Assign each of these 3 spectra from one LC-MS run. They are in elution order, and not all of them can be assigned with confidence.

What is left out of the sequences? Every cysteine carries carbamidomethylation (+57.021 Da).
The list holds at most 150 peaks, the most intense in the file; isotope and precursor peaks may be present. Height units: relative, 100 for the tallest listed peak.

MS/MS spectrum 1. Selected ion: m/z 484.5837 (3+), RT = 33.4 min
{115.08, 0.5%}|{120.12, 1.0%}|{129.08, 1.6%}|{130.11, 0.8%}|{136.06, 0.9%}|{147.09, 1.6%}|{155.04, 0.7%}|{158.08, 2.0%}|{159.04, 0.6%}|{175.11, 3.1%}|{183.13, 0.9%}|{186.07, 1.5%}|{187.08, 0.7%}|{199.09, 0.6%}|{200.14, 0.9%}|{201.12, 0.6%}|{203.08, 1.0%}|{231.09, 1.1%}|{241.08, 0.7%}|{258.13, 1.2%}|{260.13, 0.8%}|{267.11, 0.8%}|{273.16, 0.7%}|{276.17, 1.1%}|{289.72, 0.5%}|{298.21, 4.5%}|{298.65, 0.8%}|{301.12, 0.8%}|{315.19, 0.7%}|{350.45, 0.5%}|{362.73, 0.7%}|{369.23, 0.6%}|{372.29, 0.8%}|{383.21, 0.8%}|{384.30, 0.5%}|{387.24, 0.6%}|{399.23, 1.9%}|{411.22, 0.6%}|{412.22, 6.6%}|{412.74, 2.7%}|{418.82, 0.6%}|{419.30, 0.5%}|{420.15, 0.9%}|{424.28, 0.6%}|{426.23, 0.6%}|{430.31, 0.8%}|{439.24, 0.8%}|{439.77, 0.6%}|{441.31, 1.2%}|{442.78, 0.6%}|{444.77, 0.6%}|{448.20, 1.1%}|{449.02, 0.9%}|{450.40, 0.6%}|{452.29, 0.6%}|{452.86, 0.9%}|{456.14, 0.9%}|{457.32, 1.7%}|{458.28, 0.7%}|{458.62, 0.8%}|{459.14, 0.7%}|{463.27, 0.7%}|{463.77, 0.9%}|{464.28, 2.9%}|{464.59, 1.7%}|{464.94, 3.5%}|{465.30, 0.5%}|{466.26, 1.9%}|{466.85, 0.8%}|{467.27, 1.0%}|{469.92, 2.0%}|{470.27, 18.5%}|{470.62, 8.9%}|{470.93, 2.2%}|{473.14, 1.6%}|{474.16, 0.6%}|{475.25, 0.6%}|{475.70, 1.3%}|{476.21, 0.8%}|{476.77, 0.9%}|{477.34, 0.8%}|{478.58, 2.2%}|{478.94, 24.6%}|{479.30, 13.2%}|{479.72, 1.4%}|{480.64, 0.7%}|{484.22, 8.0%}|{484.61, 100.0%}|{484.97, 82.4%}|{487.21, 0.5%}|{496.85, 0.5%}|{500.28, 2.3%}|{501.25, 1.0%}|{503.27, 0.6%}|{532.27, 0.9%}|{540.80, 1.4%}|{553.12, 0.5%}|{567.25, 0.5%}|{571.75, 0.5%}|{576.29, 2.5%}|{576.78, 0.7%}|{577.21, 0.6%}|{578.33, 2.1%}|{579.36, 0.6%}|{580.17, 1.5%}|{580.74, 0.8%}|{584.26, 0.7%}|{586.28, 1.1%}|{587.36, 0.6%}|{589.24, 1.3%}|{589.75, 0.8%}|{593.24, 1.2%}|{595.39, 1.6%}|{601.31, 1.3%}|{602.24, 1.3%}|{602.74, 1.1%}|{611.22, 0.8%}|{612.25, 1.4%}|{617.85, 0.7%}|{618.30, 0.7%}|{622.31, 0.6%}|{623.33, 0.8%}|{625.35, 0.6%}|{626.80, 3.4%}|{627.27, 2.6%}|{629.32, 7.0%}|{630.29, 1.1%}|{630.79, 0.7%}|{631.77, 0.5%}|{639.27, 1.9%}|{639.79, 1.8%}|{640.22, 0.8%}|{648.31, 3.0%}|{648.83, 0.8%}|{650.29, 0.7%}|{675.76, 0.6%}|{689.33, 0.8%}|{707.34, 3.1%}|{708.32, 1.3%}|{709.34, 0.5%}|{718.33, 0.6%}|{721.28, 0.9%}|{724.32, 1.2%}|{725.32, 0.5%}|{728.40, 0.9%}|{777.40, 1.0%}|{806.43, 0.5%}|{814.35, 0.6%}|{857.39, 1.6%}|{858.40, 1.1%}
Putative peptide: [Carbamyl]-RTAQEVETYRR
Match probability: 80%
Next best: something unlisted (prob. 20%)
Annotated peaks: 136.06: Y immonium, 175.11: y(1), 200.14: b(1), 298.21: y(4)^2+, 372.29: b(3), 412.22: y(6)^2+, 470.93: b(8)-H2O^2+, 478.94: precursor-H2O^3+, 500.28: b(4), 501.25: b(4) isotope, 576.29: y(9)^2+, 578.33: y(4)-NH3, 579.36: y(4)-NH3 isotope, 595.39: y(4), 626.80: y(10)^2+, 629.32: b(5), 630.29: b(5) isotope, 707.34: y(5)-NH3, 708.32: y(5)-NH3 isotope, 728.40: b(6), 857.39: b(7), 858.40: b(7) isotope

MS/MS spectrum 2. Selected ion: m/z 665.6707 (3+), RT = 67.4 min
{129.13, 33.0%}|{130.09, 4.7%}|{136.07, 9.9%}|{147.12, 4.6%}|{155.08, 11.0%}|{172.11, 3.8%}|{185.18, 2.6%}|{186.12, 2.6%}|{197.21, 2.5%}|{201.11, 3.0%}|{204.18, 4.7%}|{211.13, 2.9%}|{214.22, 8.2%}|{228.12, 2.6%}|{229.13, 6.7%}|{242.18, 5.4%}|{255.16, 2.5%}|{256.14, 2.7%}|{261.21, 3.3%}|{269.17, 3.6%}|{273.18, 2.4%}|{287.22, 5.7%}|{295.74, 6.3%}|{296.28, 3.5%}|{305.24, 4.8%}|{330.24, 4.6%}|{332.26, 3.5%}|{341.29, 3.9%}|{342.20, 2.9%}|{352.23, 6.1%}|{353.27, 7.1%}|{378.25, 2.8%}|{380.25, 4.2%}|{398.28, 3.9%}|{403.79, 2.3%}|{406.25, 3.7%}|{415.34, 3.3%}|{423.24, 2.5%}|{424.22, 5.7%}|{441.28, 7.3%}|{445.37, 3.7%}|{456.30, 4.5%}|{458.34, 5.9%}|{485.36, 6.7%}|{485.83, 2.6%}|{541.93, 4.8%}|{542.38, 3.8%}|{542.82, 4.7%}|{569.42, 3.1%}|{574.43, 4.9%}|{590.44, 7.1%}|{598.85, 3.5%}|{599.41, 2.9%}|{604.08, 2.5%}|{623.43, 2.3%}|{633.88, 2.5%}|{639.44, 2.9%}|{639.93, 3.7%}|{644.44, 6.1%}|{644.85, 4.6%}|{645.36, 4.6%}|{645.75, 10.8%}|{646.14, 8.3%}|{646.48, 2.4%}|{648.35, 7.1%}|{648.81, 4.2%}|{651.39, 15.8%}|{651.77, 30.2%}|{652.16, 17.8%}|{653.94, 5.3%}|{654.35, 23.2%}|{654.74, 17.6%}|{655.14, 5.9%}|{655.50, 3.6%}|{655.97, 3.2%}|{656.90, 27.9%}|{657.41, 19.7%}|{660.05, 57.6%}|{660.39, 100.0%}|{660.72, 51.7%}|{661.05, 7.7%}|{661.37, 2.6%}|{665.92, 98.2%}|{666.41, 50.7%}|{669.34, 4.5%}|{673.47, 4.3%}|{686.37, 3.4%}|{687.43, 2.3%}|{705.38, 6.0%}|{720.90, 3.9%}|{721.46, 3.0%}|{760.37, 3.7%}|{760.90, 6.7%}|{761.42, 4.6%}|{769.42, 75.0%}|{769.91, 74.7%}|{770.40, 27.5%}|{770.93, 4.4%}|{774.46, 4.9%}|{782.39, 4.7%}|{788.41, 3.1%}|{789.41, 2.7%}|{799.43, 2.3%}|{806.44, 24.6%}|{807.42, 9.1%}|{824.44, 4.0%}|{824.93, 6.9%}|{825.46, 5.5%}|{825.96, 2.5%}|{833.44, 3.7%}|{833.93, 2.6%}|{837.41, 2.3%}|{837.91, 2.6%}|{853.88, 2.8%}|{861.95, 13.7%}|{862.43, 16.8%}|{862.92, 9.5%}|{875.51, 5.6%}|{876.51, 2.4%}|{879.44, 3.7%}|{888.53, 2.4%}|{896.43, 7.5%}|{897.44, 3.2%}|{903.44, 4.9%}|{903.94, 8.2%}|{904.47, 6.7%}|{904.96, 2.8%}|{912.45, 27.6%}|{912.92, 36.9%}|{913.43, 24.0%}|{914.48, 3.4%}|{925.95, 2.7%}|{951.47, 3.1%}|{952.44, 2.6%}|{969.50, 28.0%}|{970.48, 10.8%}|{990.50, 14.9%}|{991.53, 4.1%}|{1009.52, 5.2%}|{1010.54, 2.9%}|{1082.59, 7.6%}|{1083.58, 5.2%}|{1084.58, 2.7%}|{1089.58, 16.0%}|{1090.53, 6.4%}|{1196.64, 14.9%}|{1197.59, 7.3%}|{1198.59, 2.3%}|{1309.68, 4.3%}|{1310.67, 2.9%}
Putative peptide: [Carbamyl]-KTGQPMINLYTDRETGK
Match probability: 70%
Next best: K[Carbamyl]TGQPMINLYTDRETGK (prob. 20%)
Annotated peaks for the leading candidate: 129.13: y(1)-H2O, 136.07: Y immonium, 147.12: y(1), 172.11: b(1), 204.18: y(2), 273.18: b(2), 305.24: y(3), 330.24: b(3), 458.34: b(4), 645.75: b(11)^2+, 660.05: precursor-H2O^3+, 686.37: b(6), 705.38: y(6), 769.42: y(13)^2+, 799.43: b(7), 806.44: y(7), 807.42: y(7) isotope, 861.95: y(15)^2+, 903.94: y(16)-NH3^2+ or y(16)-H2O^2+, 912.92: y(16)^2+, 969.50: y(8), 970.48: y(8) isotope, 1082.59: y(9), 1083.58: y(9) isotope, 1196.64: y(10), 1197.59: y(10) isotope, 1309.68: y(11), 1310.67: y(11) isotope

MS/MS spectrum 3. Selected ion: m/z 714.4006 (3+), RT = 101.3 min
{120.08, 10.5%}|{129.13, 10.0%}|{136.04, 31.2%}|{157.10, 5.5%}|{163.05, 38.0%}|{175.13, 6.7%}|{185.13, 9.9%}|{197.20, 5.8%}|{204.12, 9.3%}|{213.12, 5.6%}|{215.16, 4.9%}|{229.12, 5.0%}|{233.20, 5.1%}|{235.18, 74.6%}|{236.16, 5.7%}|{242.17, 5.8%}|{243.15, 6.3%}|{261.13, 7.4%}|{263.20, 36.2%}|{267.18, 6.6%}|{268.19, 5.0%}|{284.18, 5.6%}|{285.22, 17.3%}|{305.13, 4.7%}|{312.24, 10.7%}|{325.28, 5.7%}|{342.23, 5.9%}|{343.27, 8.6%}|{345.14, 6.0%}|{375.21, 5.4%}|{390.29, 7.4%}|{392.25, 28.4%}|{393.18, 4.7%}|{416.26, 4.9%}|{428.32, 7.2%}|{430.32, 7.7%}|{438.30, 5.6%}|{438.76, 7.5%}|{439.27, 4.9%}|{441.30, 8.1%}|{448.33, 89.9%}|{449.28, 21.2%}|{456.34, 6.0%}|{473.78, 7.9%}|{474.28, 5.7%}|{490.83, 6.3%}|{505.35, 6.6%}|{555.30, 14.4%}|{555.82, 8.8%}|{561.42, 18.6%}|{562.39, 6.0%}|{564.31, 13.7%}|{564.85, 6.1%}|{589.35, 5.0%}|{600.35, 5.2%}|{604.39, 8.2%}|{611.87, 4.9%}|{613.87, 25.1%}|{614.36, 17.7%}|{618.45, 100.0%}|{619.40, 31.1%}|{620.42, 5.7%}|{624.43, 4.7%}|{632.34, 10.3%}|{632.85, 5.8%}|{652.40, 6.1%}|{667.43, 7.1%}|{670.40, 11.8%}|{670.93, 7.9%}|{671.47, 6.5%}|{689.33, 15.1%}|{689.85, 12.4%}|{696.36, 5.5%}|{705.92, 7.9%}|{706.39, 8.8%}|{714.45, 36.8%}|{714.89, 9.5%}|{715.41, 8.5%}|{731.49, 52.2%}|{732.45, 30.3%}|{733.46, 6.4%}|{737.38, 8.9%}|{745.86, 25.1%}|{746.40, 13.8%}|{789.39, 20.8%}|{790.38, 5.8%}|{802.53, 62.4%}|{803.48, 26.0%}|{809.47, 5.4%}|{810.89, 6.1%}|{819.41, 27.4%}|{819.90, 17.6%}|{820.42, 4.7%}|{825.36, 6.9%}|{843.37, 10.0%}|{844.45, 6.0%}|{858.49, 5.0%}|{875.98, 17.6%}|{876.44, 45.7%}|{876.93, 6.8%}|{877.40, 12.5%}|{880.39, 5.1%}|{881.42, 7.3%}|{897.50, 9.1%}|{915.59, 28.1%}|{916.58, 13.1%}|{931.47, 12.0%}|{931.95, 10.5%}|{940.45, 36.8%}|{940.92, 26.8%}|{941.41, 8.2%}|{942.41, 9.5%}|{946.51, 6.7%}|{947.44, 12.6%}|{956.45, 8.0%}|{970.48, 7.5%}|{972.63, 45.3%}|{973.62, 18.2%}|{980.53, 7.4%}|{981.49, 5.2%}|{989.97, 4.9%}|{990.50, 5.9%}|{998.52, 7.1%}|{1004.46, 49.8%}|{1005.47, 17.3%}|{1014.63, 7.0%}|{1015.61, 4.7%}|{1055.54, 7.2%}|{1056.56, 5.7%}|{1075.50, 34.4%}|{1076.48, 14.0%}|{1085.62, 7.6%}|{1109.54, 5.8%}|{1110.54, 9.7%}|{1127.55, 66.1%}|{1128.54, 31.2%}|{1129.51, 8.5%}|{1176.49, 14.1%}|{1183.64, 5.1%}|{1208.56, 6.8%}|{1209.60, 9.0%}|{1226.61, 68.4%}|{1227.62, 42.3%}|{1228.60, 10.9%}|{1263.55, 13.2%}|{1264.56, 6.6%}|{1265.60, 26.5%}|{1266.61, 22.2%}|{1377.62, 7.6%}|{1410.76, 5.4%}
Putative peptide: [Carbamyl]-KLPGEVTETEVIALGLPFGK
Match probability: 30%
Next best: something unlisted (prob. 70%)
Annotated peaks: 120.08: F immonium, 129.13: y(1)-H2O, 204.12: y(2), 267.18: b(2)-H2O, 285.22: b(2), 430.32: y(4)-H2O, 448.33: y(4), 555.30: b(10)-H2O^2+, 561.42: y(5), 562.39: y(5) isotope, 564.31: b(10)^2+, 600.35: y(6)-H2O, 613.87: b(11)^2+ or y(12)-H2O^2+, 618.45: y(6), 619.40: y(6) isotope, 667.43: b(6), 670.40: b(12)^2+, 705.92: b(13)^2+, 731.49: y(7), 732.45: y(7) isotope, 802.53: y(8), 803.48: y(8) isotope, 897.50: b(8), 915.59: y(9), 916.58: y(9) isotope, 980.53: b(9)-H2O, 998.52: b(9), 1014.63: y(10), 1015.61: y(10) isotope, 1109.54: b(10)-H2O, 1127.55: b(10), 1128.54: b(10) isotope, 1226.61: b(11), 1227.62: b(11) isotope, 1410.76: b(13)

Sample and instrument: Organism(s): Homo sapiens. Digest: trypsin. Which instrument and fragmentation? Orbitrap Fusion Lumos and HCD. The fragment scans are low resolution (about ±0.5 m/z).